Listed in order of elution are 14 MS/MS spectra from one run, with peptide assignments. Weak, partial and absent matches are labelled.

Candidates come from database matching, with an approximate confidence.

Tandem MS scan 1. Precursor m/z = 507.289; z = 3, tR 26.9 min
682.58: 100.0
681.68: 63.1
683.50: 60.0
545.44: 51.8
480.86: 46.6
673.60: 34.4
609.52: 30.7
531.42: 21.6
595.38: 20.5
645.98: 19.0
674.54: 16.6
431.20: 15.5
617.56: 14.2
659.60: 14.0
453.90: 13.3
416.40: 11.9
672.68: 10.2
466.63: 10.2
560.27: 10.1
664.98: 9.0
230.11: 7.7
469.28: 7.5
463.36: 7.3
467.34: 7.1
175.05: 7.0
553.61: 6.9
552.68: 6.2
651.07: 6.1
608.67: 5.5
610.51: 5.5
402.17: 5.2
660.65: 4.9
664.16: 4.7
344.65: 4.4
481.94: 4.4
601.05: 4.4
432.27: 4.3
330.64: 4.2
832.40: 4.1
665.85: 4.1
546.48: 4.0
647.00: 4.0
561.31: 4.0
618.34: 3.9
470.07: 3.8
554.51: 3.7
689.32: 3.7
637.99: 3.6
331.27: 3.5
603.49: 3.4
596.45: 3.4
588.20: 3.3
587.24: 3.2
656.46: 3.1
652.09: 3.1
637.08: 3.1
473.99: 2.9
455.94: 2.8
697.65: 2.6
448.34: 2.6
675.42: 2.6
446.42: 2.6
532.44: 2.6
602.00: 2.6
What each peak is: 175.05 y1, 431.20 y3, 560.27 y4, 689.32 y5, 832.40 y6, 595.38 y7^2, 331.27 b1, 416.40 b3^2, 480.86 b4^2, 545.44 b5^2, 609.52 b6^2, 673.60 b7^2, 432.27 y3 isotope, 561.31 y4 isotope
Likeliest peptide: [TMT6plex]-TK[TMT6plex]E[Methyl]EEQQR
How sure: 80%
Close rivals: [TMT6plex]-TK[TMT6plex]EE[Methyl]EQQR - 10%
Same sequence; the site is what is uncertain.
Neutral mass: 1518.845 Da

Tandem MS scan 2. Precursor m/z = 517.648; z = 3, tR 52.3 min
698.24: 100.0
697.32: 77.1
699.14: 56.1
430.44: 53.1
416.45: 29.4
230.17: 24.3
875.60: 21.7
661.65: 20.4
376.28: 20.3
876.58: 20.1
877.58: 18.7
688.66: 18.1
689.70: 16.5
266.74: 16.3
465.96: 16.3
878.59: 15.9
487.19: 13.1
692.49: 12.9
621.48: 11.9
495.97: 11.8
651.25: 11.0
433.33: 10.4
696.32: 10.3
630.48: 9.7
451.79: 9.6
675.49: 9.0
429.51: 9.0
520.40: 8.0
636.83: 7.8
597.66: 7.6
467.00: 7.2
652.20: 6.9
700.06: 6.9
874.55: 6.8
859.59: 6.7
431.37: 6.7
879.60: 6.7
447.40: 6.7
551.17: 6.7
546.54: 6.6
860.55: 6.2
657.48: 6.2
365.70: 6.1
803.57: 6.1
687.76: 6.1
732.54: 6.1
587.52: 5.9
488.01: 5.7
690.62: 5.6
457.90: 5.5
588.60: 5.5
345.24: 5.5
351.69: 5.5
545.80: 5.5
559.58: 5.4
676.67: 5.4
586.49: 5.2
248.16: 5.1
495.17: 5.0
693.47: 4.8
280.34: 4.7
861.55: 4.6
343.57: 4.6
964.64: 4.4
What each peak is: 376.28 y1, 433.33 y2, 520.40 y3, 621.48 y4, 692.49 y5, 964.64 y7, 587.52 b1, 859.59 b3, 430.44 b3^2, 465.96 b4^2, 693.47 y5 isotope
Likeliest peptide: [TMT6plex]-K[TMT6plex]E[Methyl]EATSGK[TMT6plex]
How sure: 75%
Close rivals: [TMT6plex]-K[TMT6plex]EE[Methyl]ATSGK[TMT6plex] - 10%
Same sequence; the site is what is uncertain.
Neutral mass: 1549.922 Da

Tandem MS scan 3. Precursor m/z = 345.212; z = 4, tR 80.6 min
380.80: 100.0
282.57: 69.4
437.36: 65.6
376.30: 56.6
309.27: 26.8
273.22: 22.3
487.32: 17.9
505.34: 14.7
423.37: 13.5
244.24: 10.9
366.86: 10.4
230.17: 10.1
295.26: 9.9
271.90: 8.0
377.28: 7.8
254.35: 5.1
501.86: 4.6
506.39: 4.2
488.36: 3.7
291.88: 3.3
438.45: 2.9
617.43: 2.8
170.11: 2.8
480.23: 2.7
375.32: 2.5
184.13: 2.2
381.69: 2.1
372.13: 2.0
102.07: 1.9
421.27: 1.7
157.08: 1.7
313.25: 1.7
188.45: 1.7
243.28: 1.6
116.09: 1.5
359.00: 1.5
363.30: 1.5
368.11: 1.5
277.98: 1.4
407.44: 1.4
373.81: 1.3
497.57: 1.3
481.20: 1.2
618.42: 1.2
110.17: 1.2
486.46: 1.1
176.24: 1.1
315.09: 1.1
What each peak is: 376.30 y1, 505.34 y2, 184.13 b1^2, 617.43 b3, 309.27 b3^2, 380.80 b4^2, 437.36 b5^2, 501.86 b6^2, 487.32 y2-H2O or b2-NH3, 377.28 y1 isotope
Likeliest peptide: [TMT6plex]-HHLE[Methyl]LEK[TMT6plex]
How sure: 40%
Close rivals: anything else - 60%
Neutral mass: 1376.819 Da

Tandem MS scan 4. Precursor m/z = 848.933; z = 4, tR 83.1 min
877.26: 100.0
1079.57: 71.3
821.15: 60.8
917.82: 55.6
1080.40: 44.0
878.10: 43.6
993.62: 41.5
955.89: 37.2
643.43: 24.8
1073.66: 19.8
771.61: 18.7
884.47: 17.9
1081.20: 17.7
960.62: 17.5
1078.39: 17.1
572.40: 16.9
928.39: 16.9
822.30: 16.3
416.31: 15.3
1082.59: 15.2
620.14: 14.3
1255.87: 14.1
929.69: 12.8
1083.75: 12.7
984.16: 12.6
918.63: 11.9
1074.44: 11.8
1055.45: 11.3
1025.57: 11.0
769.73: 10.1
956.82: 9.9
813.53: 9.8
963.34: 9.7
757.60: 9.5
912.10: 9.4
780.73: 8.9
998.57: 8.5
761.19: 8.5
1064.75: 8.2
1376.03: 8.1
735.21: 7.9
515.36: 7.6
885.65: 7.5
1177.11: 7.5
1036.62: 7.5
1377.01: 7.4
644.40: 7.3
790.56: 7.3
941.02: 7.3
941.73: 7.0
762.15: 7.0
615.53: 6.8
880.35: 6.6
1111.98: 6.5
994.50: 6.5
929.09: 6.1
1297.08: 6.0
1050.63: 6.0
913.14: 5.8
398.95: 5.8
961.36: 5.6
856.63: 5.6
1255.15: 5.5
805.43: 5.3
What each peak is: 1025.57 y11, 1082.59 y12, 620.14 y13^2, 769.73 y16^2, 877.26 y19^2, 963.34 y21^2, 780.73 y23^3, 1255.15 y25^2, 1376.03 y28^2, 917.82 y28^3, 515.36 b3, 572.40 b4, 643.43 b5, 813.53 b7, 735.21 b12^2, 821.15 b14^2, 1078.39 b20^2, 955.89 b28^3, 1073.66 b32^3, 1036.62 b10-H2O, 856.63 a8, 416.31 y4 or b2, 928.39 b17^2 or y10, 993.62 y31^3 or b29^3, 644.40 b5 isotope, 1083.75 y12 isotope
Likeliest peptide: [TMT6plex]-GEVGAP[Oxidation]GAP[Oxidation]GGK[TMT6plex]GDSGAP[Oxidation]GERGPP[Oxidation]GTAGIP[Oxidation]GAR
How sure: 70%
Close rivals: anything else - 30%
Neutral mass: 3391.703 Da

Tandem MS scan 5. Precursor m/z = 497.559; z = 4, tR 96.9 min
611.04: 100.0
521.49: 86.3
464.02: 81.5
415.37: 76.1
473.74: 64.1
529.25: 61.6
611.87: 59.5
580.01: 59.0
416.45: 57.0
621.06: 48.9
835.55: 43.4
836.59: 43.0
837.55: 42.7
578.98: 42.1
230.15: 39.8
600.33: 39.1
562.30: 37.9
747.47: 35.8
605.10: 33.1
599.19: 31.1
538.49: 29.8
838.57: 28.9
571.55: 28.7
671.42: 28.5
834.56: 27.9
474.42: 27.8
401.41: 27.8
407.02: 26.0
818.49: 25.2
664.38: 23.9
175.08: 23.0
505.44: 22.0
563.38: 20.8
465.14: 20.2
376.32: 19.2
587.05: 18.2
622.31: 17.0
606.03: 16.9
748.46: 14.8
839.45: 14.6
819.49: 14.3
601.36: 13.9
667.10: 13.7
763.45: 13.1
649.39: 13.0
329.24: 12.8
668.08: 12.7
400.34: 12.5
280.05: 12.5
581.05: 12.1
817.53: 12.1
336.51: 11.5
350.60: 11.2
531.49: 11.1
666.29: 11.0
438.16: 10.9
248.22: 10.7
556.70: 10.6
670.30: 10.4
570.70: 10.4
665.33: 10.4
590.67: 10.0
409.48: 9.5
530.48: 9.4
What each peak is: 175.08 y1, 474.42 y4, 473.74 y6^2, 531.49 y7^2, 580.01 y8^2, 415.37 b3^2, 464.02 b4^2, 521.49 b5^2, 578.98 b6^2, 605.10 b10^3
Likeliest peptide: [TMT6plex]-K[TMT6plex]LEPN[Deamidated]DK[TMT6plex]VVTR
How sure: 98%
Formula: C80[13C]12H158N19[15N]3O25; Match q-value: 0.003; Neutral mass: 1986.207 Da

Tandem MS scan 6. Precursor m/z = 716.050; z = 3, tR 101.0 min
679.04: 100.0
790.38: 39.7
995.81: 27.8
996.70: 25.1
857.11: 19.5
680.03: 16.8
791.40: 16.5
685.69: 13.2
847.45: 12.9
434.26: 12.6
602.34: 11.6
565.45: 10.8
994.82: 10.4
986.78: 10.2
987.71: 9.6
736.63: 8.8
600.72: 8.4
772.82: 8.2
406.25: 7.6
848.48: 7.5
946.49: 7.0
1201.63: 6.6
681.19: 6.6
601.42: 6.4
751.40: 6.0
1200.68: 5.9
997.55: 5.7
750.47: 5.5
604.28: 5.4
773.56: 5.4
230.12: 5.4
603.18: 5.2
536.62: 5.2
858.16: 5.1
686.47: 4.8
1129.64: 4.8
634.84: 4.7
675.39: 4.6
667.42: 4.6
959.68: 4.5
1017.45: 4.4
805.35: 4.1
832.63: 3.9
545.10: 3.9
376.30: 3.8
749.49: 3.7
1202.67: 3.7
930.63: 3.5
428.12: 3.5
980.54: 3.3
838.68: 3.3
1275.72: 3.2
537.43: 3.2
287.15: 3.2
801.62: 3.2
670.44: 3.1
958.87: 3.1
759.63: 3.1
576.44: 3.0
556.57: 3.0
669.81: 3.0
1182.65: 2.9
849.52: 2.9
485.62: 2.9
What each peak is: 602.34 y6, 959.68 y7, 1129.64 y9, 565.45 y9^2, 1200.68 y10, 600.72 y10^2, 679.04 y12^2, 736.63 y13^2, 857.11 y16^2, 930.63 y17^2, 434.26 b2, 604.28 b4, 675.39 b5, 790.38 b6, 847.45 b7, 946.49 b8, 1017.45 b9, 772.82 b12^2, 801.62 b13^2, 986.78 b17^2, 1182.65 y10-H2O, 406.25 a2, 603.18 y6 isotope, 791.40 b6 isotope, 848.48 b7 isotope
Likeliest peptide: [TMT6plex]-GFP[Oxidation]GADGVAGP[Oxidation]K[TMT6plex]GPSGER
How sure: 70%
Close rivals: anything else - 30%
Neutral mass: 2145.128 Da

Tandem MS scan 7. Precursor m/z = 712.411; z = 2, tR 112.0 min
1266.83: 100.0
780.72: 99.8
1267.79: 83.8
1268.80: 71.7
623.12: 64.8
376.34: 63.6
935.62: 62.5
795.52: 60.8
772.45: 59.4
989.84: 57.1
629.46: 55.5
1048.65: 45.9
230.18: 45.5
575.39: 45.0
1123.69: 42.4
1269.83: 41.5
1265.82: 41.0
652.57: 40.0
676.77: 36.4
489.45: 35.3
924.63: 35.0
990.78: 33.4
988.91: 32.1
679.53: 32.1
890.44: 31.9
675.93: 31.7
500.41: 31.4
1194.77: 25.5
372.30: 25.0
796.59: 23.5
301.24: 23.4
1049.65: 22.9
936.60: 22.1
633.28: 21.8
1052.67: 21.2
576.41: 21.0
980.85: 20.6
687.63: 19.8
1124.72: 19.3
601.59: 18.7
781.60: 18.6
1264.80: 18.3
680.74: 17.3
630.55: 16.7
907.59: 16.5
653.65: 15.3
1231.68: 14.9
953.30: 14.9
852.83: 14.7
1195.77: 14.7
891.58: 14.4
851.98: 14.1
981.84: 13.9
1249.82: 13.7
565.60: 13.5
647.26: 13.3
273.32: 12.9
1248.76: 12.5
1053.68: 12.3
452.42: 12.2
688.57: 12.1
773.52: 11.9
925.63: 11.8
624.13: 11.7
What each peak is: 376.34 y1, 489.45 y2, 652.57 y3, 795.52 y4, 924.63 y5, 1052.67 y6, 1123.69 y7, 301.24 b1, 372.30 b2, 500.41 b3, 629.46 b4, 772.45 b5, 935.62 b6, 1048.65 b7, 273.32 a1, 907.59 y5-NH3 or a6, 630.55 b4 isotope, 653.65 y3 isotope, 773.52 b5 isotope, 796.59 y4 isotope, 925.63 y5 isotope, 936.60 b6 isotope, 1049.65 b7 isotope, 1053.68 y6 isotope, 1124.72 y7 isotope
Likeliest peptide: [TMT6plex]-AAQEE[Methyl]YIK[TMT6plex]
How sure: 90%
Formula: C59[13C]8H108N12[15N]2O19; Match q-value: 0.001; Neutral mass: 1422.807 Da

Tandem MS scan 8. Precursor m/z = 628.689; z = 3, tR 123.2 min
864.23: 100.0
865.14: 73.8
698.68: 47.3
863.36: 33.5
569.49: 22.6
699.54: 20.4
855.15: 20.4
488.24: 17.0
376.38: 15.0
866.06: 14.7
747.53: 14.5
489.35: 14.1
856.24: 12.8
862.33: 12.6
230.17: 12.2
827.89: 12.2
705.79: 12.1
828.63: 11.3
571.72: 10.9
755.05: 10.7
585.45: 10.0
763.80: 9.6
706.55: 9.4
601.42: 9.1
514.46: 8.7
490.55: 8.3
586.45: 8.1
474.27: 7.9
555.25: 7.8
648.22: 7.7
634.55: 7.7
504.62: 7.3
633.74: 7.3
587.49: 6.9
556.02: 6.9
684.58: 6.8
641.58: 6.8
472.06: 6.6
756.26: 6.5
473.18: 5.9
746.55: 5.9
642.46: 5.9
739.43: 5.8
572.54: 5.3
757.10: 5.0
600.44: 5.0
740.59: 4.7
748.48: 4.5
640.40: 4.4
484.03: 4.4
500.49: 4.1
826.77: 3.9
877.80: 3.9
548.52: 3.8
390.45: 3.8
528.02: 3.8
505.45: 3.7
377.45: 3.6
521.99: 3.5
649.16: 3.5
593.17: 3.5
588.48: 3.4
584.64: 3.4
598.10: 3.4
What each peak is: no assignments
Likeliest peptide: unknown
Neutral mass: 1883.045 Da

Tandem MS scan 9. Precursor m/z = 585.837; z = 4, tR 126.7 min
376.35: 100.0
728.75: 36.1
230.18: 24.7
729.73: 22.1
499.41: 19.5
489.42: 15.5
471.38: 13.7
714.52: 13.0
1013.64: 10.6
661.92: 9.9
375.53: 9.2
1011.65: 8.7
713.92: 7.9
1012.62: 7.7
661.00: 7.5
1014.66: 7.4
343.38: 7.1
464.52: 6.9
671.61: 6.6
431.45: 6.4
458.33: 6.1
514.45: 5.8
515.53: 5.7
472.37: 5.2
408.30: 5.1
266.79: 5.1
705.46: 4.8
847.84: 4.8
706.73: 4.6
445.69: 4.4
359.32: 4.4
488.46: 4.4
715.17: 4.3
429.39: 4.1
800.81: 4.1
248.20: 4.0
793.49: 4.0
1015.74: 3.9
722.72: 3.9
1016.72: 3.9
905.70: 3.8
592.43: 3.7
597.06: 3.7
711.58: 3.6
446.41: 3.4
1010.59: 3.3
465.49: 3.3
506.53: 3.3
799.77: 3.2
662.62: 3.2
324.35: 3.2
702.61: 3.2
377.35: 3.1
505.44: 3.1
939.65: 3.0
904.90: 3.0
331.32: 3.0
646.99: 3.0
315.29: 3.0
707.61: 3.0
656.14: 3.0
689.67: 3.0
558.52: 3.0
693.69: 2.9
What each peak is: 376.35 y1, 1011.65 b5-H2O, 377.35 y1 isotope
Likeliest peptide: [TMT6plex]-VK[TMT6plex]ELTYQTE[Methyl]EDRK[TMT6plex]
How sure: 45%
Close rivals: [TMT6plex]-VK[TMT6plex]ELTYQTEE[Methyl]DRK[TMT6plex] - 45%; anything else - 10%
Same sequence; the site is what is uncertain.
Neutral mass: 2339.319 Da

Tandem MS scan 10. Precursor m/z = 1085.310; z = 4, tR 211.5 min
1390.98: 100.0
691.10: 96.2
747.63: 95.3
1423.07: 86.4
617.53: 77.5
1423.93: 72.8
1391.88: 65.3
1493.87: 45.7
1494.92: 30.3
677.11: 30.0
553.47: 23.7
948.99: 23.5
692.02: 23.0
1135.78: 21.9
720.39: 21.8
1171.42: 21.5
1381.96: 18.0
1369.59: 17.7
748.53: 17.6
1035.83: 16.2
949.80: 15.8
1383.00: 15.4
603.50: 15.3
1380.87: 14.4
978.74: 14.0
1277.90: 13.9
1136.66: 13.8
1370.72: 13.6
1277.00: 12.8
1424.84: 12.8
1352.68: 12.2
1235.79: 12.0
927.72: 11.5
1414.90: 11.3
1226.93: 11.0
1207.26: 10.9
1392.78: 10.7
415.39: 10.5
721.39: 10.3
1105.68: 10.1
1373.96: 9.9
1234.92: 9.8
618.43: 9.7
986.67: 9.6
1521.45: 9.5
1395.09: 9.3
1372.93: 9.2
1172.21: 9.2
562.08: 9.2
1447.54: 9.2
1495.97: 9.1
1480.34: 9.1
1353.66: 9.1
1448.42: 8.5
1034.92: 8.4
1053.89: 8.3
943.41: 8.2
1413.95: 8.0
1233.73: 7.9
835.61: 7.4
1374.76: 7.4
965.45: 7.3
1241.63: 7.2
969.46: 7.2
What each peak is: 720.39 y6, 835.61 y7, 1241.63 y11, 1369.59 y12, 978.74 y15^2, 1135.78 y18^2, 1171.42 y19^2, 1423.07 y23^2, 948.99 y23^3, 986.67 y24^3, 415.39 b3^2, 1105.68 b5, 553.47 b5^2, 1233.73 b6, 617.53 b6^2, 1380.87 b7, 1493.87 b8, 747.63 b8^2, 969.46 y15-H2O^2, 691.10 b7^2 or y16^3, 1035.83 y16^2 or y25^3, 1352.68 y12-NH3 or a7, 721.39 y6 isotope, 1370.72 y12 isotope, 1494.92 b8 isotope
Likeliest peptide: [TMT6plex]-K[TMT6plex]IEFEQFLPMM[Oxidation]QAISNNK[TMT6plex]DQGGYEDFVEGLR isolated at M+1
How sure: 30%
Close rivals: [TMT6plex]-K[TMT6plex]IEFEQFLPMM[Oxidation]QAISN[Deamidated]NK[TMT6plex]DQGGYEDFVEGLR - 25%; [TMT6plex]-K[TMT6plex]IEFEQFLPMM[Oxidation]QAISNNK[TMT6plex]DQ[Deamidated]GGYEDFVEGLR - 10%; [TMT6plex]-K[TMT6plex]IEFEQFLPMM[Oxidation]QAISNN[Deamidated]K[TMT6plex]DQGGYEDFVEGLR - 10%; anything else - 25%
Neutral mass: 4337.211 Da (M+1 peak)

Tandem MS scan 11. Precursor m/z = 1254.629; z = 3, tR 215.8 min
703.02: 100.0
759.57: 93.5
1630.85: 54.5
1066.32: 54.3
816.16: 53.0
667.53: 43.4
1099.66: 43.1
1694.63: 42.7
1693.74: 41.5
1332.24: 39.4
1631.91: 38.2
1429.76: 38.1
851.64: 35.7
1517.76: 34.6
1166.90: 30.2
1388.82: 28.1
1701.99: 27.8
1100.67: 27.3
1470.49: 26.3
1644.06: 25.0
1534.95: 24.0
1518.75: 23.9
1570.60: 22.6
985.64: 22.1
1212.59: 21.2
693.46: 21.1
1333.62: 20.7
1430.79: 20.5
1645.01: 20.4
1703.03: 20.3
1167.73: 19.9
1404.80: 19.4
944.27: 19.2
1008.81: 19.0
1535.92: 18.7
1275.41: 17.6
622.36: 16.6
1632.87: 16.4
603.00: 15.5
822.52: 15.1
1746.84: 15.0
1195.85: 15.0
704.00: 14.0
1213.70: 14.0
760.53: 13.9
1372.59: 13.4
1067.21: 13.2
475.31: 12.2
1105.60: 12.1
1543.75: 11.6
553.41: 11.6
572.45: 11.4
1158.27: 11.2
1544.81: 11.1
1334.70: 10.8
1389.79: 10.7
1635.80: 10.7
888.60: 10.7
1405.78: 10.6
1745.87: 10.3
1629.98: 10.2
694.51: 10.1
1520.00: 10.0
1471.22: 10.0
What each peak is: 475.31 y2, 622.36 y3, 693.46 y4, 822.52 y5, 985.64 y6, 1099.66 y7, 1212.59 y8, 1372.59 y9, 1429.76 y10, 1746.84 y13, 1105.60 b5, 553.41 b5^2, 603.00 b6^2, 1333.62 b7, 667.53 b7^2, 1404.80 b8, 703.02 b8^2, 1517.76 b9, 759.57 b9^2, 1630.85 b10, 816.16 b10^2, 1701.99 b11, 851.64 b11^2, 944.27 b13^2, 1008.81 b14^2, 1066.32 b15^2, 1166.90 b17^2, 1195.85 b18^2, 1332.24 b20^2, 1570.60 b24^2, 1693.74 b26^2, 1158.27 b17-H2O^2, 694.51 y4 isotope, 1100.67 y7 isotope, 1213.70 y8 isotope, 1334.70 b7 isotope, 1405.78 b8 isotope, 1430.79 y10 isotope, 1518.75 b9 isotope, 1703.03 b11 isotope
Likeliest peptide: [TMT6plex]-MK[TMT6plex]EEEVEALLAGQEDSN[Deamidated]GC[Carbamidomethyl]INYEAFVK[TMT6plex]
How sure: 85%
Close rivals: anything else - 15%
Formula: C155[13C]12H264N35[15N]3O55S2; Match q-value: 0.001; Neutral mass: 3760.865 Da

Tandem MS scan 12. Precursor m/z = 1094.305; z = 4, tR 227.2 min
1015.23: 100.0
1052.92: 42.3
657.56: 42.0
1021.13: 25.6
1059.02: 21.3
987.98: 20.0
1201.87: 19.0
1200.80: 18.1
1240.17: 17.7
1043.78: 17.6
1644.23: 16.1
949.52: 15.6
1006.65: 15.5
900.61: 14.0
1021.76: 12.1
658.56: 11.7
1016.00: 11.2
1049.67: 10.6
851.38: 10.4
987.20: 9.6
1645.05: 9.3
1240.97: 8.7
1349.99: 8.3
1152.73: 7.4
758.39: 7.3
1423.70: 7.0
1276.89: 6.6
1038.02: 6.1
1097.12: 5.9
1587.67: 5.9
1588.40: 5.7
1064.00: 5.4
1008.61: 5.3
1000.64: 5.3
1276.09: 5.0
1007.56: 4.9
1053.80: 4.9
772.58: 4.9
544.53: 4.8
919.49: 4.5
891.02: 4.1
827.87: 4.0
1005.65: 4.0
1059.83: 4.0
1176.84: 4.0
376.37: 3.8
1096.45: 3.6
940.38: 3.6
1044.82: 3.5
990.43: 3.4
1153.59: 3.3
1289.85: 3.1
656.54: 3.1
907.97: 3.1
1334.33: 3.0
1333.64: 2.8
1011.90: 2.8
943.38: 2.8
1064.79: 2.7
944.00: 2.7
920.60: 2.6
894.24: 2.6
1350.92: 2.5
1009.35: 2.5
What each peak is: 376.37 y1, 657.56 y4, 772.58 y5, 919.49 y6, 990.43 y7, 544.53 y8^2, 1200.80 y9, 907.97 b15^2, 1276.09 b23^2, 851.38 b23^3, 1349.99 b24^2, 949.52 b25^3, 987.20 b26^3, 1021.13 b27^3, 1644.23 b29^2, 1015.23 b27-H2O^3 or b27-NH3^3, 1052.92 b28-H2O^3 or b28-NH3^3, 658.56 y4 isotope, 920.60 y6 isotope
Likeliest peptide: [TMT6plex]-GGQAQATQGYLEDEHAGAHAEEAFFNTILPAFDPALK[TMT6plex] isolated at M+1
How sure: 65%
Close rivals: [TMT6plex]-GGQAQATQGYLEDEHAGAHAEEAFFN[Deamidated]TILPAFDPALK[TMT6plex] - 10%; anything else - 25%
Neutral mass: 4373.191 Da (M+1 peak)

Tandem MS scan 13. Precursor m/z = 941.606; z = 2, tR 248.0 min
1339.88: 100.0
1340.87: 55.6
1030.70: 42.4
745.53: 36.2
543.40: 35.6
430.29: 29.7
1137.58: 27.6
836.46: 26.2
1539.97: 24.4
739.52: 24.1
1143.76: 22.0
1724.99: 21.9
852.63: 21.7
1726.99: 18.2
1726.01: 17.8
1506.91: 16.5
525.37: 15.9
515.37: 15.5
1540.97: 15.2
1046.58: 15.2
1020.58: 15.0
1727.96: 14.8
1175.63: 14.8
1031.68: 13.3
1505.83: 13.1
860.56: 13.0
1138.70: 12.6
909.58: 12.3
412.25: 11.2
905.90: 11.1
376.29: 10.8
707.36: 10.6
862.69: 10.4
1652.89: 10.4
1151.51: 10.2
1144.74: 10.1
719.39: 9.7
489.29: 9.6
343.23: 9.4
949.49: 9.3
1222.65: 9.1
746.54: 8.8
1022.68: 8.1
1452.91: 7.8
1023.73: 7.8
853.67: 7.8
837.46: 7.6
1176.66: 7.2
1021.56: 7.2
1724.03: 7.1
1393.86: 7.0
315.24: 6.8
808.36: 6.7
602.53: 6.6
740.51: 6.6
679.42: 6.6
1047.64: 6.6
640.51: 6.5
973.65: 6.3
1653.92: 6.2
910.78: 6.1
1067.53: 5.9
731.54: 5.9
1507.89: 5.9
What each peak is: 376.29 y1, 489.29 y2, 602.53 y3, 745.53 y4, 860.56 y5, 973.65 y6, 1030.70 y7, 1143.76 y8, 1339.88 y10, 1452.91 y11, 1539.97 y12, 343.23 b1, 430.29 b2, 543.40 b3, 640.51 b4, 739.52 b5, 852.63 b6, 909.58 b7, 1022.68 b8, 1393.86 b11, 1506.91 b12, 412.25 b2-H2O, 525.37 b3-H2O, 315.24 a1, 515.37 a3, 740.51 b5 isotope, 746.54 y4 isotope, 853.67 b6 isotope, 910.78 b7 isotope, 1031.68 y7 isotope, 1144.74 y8 isotope, 1340.87 y10 isotope, 1507.89 b12 isotope, 1540.97 y12 isotope
Likeliest peptide: [TMT6plex]-ISLPVIGLDE[Methyl]LLK[TMT6plex]
How sure: 85%
Close rivals: anything else - 15%
Formula: C83[13C]8H158N16[15N]2O23; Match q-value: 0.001; Neutral mass: 1881.197 Da

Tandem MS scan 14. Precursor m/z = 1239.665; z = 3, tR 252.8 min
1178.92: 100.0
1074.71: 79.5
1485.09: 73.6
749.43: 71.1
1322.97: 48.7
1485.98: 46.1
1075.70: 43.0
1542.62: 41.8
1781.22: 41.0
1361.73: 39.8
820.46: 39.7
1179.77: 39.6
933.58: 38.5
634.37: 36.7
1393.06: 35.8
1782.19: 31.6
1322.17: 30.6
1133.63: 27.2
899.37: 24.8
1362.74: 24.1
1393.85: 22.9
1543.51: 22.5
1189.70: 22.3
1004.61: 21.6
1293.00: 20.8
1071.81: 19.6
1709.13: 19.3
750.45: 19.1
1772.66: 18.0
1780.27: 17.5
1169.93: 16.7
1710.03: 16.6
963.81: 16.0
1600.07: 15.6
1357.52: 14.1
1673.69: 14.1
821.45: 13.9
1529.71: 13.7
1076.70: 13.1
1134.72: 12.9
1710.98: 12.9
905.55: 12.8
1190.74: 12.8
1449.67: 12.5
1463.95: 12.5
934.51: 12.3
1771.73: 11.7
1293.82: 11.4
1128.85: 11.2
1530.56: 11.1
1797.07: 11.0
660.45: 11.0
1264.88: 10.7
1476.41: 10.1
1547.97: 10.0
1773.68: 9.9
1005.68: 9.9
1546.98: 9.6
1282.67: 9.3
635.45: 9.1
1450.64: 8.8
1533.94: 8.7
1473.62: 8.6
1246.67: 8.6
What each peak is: 1600.07 y28^2, 1673.69 y29^2, 1709.13 y30^2, 905.55 b15^2, 1449.67 y11-NH3, 1074.71 y8 or b8, 1322.17 y23^2 or b23^2, 1450.64 y11-NH3 isotope
Likeliest peptide: [TMT6plex]-AAFVIQQSGFSVFVVGVADVDYNELANIASK[TMT6plex]
How sure: 55%
Close rivals: [TMT6plex]-LVNTGGYTGRVC[Carbamidomethyl]VM[Oxidation]TK[TMT6plex]VLC[Carbamidomethyl]LSSQNNNK[TMT6plex] - 15%; anything else - 30%
Different peptides fit this precursor.
Neutral mass: 3715.973 Da

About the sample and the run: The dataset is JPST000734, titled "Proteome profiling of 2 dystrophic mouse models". The sample was sourced from Mus musculus. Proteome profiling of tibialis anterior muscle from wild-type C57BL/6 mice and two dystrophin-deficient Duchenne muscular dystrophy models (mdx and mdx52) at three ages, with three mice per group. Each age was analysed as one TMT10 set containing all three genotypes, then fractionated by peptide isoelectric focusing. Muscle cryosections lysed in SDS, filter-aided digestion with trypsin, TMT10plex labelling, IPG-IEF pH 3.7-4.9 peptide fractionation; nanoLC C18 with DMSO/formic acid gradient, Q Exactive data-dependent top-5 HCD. Sample details: strain: C57BL/6 background; material: tibialis anterior muscle; health: mixed: healthy and Duchenne muscular dystrophy models; time: 16 weeks of age; multiplexed genotypes: wild type, mdx, mdx52 (3 mice each). The protein sample was treated with trypsin for digestion. Data were collected with CID fragmentation on Q Exactive. Fragment tolerance: 0.5 m/z.